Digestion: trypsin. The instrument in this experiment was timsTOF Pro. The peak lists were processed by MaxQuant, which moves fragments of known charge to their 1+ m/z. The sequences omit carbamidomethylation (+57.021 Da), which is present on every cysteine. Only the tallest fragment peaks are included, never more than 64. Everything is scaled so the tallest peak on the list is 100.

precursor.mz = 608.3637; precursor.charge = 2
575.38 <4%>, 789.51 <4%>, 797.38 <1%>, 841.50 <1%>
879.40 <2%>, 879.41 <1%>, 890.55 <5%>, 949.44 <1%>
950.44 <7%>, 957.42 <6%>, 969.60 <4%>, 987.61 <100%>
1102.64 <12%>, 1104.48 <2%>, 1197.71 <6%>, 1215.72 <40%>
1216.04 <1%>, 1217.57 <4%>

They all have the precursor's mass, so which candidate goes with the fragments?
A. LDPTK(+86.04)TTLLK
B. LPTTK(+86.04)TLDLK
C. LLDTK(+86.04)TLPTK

LDPTK(+86.04)TTLLK, labeled A.

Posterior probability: 90%
Fragment ions: 575.38: y5; 789.51: y6; 890.55: y7; 987.61: y8; 1102.64: y9; 969.60: y8-H2O; 1215.72: precursor